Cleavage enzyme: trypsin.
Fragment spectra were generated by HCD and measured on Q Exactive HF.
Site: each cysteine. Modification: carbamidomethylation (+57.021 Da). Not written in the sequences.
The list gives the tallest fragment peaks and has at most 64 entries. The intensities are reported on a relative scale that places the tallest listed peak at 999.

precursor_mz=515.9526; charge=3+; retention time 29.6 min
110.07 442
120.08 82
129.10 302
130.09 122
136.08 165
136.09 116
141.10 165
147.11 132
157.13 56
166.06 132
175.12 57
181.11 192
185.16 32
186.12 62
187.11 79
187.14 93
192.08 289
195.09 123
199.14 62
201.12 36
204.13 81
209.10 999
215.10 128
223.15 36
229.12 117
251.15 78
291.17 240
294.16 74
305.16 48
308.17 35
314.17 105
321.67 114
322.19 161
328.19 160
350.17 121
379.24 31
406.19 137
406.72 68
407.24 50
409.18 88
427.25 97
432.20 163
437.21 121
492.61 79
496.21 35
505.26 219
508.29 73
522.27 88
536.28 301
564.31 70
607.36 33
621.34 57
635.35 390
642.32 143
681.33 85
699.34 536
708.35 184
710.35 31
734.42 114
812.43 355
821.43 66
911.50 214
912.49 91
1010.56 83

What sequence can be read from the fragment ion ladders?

The precursor m/z of 515.9526 at charge 3+ translates to a neutral mass of 1544.836 Da.

With water plus a proton (19.018) as the starting point, the y ladder from the C-terminus reads:
y1 147.11: +128.09 = K
y2 204.13: +57.02 = G
y3 291.17: +87.04 = S
y4 406.19: +115.02 = D
y5 505.26: +99.07 = V
y6 642.32: +137.06 = H
y7 699.34: +57.02 = G
y8 812.43: +113.09 = L/I
y9 911.50: +99.07 = V
y10 1010.56: +99.06 = V
MH+ - last y ion: 535.28 = a stretch of undetermined residues

Stepping through the b ions from the N-terminus, beginning from a proton (1.007):
b2 209.10: +208.09 = a gap that could be A + H
b3 322.19: +113.09 = L/I
b4 437.21: +115.02 = a mass that would fit D
b5 536.28: +99.07 = V
b6 635.35: +99.07 = V
b7 734.42: +99.07 = V

Result: <208.09>L<115.02>VVVLGHVDSGK, incomplete where a mass is shown. L is written for L/I.

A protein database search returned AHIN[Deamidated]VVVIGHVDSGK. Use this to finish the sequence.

AH accounts for the 208.09 gap (calc. 208.096).
N[Deamidated] accounts for the 115.02 gap (calc. 115.027).
Its calculated mass is 1544.831 Da, and the precursor gives 1544.836.

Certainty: 0.99
Peak identities: 110.07 (immonium H); 129.10 (y1-18); 130.09 (y1-17); 147.11 (y1); 181.11 (a2); 186.12 (y2-18); 187.11 (y2-17); 195.09 (y4-17^2); 199.14 (VV internal); 201.12 (IN[Deamidated]-28 internal); 204.13 (y2); 209.10 (b2); 215.10 (N[Deamidated]V internal); 223.15 (HI-28 internal); 229.12 (IN[Deamidated] internal); 251.15 (HI internal); 291.17 (y3); 294.16 (GHV internal); 308.17 (IGH internal); 314.17 (N[Deamidated]VV internal); 321.67 (y6^2); 322.19 (b3); 328.19 (IN[Deamidated]V internal); 350.17 (y7^2); 406.19 (y4); 406.72 (y8^2); 409.18 (GHVD internal); 427.25 (IN[Deamidated]VV internal); 437.21 (b4); 505.26 (y5); 508.29 (a5); 536.28 (b5); 607.36 (a6); 635.35 (b6); 642.32 (y6); 681.33 (y7-18); 699.34 (y7); 734.42 (b7); 812.43 (y8); 911.50 (y9); 1010.56 (y10)